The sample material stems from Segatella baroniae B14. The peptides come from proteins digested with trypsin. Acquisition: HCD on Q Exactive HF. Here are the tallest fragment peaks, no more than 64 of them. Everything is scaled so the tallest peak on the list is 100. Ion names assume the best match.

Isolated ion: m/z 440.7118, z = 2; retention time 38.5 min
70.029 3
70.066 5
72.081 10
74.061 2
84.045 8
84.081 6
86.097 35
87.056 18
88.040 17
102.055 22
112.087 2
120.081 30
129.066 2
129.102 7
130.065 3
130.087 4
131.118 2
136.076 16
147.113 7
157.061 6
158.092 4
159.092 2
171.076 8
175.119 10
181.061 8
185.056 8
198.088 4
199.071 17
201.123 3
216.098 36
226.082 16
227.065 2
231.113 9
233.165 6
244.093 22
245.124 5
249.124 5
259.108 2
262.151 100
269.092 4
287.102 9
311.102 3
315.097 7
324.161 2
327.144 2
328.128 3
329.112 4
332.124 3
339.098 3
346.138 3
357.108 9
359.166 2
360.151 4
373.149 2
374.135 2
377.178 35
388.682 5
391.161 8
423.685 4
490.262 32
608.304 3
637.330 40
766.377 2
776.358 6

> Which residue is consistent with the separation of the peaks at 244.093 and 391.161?
Observed 147.068, residue mass 147.068, matched to phenylalanine (F).

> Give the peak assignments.
175.119 y1 | 262.151 y2 | 377.178 y3 | 490.262 y4 | 637.330 y5 | 766.377 y6 | 244.093 b2 | 391.161 b3 | 158.092 y1-NH3 | 245.124 y2-NH3 | 359.166 y3-H2O | 360.151 y3-NH3 | 226.082 b2-H2O | 227.065 b2-NH3 | 373.149 b3-H2O | 374.135 b3-NH3 | 87.056 a1 | 216.098 a2 | 84.045 imm. E-H2O | 86.097 imm. L/I | 88.040 imm. D | 102.055 imm. E | 112.087 imm. R-NH3 | 120.081 imm. F

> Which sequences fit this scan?
1. NEFIDSR, probability 0.99

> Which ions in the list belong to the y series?
y1, y2, y3, y4, y5 and y6.